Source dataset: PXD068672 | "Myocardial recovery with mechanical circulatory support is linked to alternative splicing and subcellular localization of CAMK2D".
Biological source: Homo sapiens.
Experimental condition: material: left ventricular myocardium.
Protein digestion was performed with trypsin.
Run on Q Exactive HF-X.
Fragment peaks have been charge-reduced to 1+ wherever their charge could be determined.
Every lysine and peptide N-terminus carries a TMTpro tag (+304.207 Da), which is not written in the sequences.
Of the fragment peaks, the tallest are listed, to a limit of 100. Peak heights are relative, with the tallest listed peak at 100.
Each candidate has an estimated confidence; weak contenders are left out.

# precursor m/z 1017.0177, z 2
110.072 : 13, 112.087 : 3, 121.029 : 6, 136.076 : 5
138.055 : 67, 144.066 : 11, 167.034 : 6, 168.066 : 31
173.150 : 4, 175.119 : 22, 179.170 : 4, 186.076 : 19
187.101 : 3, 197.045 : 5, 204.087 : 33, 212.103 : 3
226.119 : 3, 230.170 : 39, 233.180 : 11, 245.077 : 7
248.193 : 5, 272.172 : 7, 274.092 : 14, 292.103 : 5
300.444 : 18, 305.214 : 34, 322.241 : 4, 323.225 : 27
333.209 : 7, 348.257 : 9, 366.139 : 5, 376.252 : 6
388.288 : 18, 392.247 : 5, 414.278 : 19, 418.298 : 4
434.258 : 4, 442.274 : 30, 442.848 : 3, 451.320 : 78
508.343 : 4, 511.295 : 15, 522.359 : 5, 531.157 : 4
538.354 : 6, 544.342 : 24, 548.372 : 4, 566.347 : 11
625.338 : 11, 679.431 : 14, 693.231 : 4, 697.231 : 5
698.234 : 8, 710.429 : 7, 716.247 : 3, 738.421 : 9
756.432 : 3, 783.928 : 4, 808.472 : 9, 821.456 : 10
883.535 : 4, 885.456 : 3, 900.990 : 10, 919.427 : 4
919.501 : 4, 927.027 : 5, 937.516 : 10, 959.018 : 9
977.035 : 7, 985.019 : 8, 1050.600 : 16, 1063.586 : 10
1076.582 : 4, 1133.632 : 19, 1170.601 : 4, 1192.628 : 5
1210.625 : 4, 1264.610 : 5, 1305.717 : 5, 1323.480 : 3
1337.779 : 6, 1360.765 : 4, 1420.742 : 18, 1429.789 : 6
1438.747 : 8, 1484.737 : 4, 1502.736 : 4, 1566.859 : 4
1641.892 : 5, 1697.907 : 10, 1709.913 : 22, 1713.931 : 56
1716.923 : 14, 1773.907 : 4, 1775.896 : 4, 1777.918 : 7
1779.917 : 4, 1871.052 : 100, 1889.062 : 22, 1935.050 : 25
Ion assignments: 110.072 imm(H) | 305.214 intact tag | 414.278 a1 | 442.274 b1 | 451.320 y1 | 511.295 b2-H3PO4 | 566.347 y2 | 625.338 b3-H3PO4 | 679.431 y3 | 738.421 b4-H3PO4 | 808.472 y4 | 885.456 b5-H3PO4 | 919.501 y5-H2O | 937.516 y5 | 985.019 precursor-CH4SO²⁺ | 1050.600 y6 | 1133.632 y7-CH4SO | 1360.765 y9-CH4SO | 1484.737 b10-H3PO4
Plausible peptides:
- HS[+79.9663]NLM[+15.9949]LEELDK | 99%
Mods: phosphorylation on S2 and oxidation on M5
Calculated mass: 2032.0197 Da
Explained intensity: 25%
Species: Homo sapiens